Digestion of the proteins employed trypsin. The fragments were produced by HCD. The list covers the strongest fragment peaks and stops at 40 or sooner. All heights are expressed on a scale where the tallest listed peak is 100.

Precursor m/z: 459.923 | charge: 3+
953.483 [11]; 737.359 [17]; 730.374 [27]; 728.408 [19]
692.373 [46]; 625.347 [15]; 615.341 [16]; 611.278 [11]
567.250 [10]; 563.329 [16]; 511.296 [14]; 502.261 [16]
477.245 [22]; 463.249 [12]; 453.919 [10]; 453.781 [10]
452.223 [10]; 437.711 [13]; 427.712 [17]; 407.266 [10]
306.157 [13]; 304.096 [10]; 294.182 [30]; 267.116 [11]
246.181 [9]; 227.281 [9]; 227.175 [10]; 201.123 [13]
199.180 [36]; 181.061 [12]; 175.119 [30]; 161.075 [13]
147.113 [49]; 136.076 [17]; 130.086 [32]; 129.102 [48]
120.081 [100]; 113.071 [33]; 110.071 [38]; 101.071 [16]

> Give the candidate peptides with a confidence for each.
1. QDLDRPFVIFK, probability 0.99

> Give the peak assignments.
{"y1": 147.113, "y2": 294.182, "y3": 407.266, "y7²⁺": 453.781, "y8²⁺": 511.296, "y10²⁺": 625.347, "y1-H2O": 129.102, "y1-NH3": 130.086, "b5-NH3": 611.278, "b7-H2O²⁺": 427.712, "b8-H2O": 953.483, "b8-H2O²⁺": 477.245, "a1": 101.071, "precursor-H2O³⁺": 453.919, "immonium F": 120.081}

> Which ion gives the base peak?
The annotation at m/z 120.081 is immonium F, which stands for the immonium ion of phenylalanine.